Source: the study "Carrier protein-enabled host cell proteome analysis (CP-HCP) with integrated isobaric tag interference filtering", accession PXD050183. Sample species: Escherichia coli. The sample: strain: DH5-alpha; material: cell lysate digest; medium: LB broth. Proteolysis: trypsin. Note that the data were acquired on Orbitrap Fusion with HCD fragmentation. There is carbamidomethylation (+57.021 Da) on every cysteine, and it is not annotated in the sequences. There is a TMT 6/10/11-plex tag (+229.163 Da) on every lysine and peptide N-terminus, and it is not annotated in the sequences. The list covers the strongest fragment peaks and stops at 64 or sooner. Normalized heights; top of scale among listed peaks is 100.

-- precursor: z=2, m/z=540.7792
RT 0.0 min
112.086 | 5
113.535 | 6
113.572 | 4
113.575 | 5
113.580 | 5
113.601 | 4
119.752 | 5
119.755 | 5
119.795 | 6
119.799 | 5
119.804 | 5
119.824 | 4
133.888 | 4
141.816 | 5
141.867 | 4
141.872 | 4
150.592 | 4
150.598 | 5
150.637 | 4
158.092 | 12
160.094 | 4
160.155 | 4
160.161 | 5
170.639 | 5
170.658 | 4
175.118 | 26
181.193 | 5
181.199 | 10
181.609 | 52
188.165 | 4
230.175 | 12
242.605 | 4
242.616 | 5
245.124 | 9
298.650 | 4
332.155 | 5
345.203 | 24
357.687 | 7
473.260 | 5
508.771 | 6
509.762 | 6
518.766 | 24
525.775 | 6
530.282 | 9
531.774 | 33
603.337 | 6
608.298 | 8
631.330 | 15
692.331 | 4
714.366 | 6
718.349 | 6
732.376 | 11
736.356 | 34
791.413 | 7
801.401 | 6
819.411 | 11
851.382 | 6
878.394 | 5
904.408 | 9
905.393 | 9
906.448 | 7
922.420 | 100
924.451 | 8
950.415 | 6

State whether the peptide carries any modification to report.
No, there is none to report.

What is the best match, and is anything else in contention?
DQGTTSSR, probability 0.99

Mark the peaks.
m/z 736.356: y7
m/z 531.774: precursor-H2O^2
m/z 175.118: y1
m/z 345.203: b1
m/z 631.330: b4
m/z 158.092: y1-NH3
m/z 819.411: b6
m/z 732.376: b5
m/z 245.124: y2-NH3
m/z 530.282: b3
m/z 608.298: y6
m/z 791.413: a6
m/z 906.448: b7
m/z 718.349: y7-H2O
m/z 714.366: b5-H2O
m/z 603.337: a4
m/z 801.401: b6-H2O
m/z 332.155: y3-NH3
m/z 112.086: imm(R-NH3)
m/z 473.260: b2

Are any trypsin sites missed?
Missed sites: 0.

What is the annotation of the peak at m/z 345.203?
You are looking at b1 at m/z 345.203, which corresponds to the first residue (D), charge 1+.